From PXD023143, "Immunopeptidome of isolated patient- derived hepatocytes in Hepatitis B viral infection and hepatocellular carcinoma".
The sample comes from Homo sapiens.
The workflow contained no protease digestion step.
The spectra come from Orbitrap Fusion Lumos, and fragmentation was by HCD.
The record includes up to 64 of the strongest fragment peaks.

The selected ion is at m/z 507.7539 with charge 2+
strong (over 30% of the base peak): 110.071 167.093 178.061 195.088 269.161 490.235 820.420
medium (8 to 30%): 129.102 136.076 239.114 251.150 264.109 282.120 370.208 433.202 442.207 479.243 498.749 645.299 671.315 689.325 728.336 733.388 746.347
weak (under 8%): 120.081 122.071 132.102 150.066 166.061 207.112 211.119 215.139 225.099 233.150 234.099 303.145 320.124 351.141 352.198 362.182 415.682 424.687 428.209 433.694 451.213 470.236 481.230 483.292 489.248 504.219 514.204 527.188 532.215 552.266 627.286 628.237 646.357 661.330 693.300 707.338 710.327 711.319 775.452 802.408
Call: GHSSYITHL
Estimated probability: 99%
Modifications: none; Calculated monoisotopic mass: 1013.4930 Da; Precursor error: +0.2 ppm; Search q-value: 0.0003; Protein's organism: Homo sapiens; Measured neutral mass: 1013.493 Da; Order not shown by the fragments: none
Marked peaks: 195.088 is b2, 110.071 is imm. H, 820.420 is y7, 269.161 is y2, 167.093 is a2, 370.208 is y3, 728.336 is b7-H2O, 498.749 is precursor-H2O++, 733.388 is y6, 239.114 is internal-TH, 282.120 is b3, 746.347 is b7, 442.207 is b8++, 264.109 is b3-H2O, 136.076 is imm. Y, 645.299 is b6, 479.243 is y8++, 433.202 is b8-H2O++, 251.150 is y2-H2O, 802.408 is y7-H2O, 532.215 is b5, 514.204 is b5-H2O, 352.198 is y3-H2O, 483.292 is y4, 646.357 is y5, 470.236 is y8-H2O++, 627.286 is b6-H2O, 215.139 is internal-IT, 225.099 is internal-HS, 132.102 is y1, 351.141 is b4-H2O, 211.119 is internal-TH-CO, 504.219 is a5